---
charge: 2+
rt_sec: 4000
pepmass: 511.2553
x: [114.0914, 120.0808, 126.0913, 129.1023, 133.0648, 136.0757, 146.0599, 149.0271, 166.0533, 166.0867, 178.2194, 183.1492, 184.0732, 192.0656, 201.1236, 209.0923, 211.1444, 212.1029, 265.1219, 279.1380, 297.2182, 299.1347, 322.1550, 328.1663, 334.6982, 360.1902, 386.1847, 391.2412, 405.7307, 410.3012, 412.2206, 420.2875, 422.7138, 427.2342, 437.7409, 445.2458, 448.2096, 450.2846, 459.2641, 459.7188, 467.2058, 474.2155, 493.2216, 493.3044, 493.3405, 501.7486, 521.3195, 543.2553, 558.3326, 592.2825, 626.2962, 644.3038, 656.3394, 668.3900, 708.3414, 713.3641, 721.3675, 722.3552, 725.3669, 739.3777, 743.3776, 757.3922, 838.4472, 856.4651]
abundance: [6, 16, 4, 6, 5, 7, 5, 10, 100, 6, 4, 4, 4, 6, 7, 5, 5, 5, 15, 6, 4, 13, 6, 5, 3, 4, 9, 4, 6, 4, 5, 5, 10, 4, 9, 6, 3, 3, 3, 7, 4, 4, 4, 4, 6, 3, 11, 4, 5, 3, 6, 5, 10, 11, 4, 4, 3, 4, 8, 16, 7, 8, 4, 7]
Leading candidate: IPNSPFTVM(+15.99)
How sure: 0.99
Calculated mass: 1020.4950 Da
Share of listed intensity explained: 47%
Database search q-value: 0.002
From protein: Filamin-B (FLNB, O75369)
Protein positions: 1695-1703
Species: Homo sapiens
Precursor neutral mass: 1020.496 Da
Order not fixed by the main ion series: I1-P2, N3-S4, P5-F6
Fragment matches: y1 = 166.0533, b7-18 = 739.3777, imm(F) = 120.0808, y2 = 265.1219, PNS internal = 299.1347, b6 = 656.3394, b7 = 757.3922, y2-64 = 201.1236, b8 = 856.4651, PFTV internal = 445.2458, b2 = 211.1444, b4 = 412.2206, PNSPFT internal = 644.3038, b8-18 = 838.4472, PNSPF internal = 543.2553, a2 = 183.1492, y5-18 = 592.2825

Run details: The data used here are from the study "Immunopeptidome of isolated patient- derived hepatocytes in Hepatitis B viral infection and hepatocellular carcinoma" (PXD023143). organism=Homo sapiens. Experimental condition: extract: HLA-I bound peptides (immunoprecipitation). Digestion enzyme: none used. Precursors were fragmented using HCD; instrument: Orbitrap Fusion Lumos.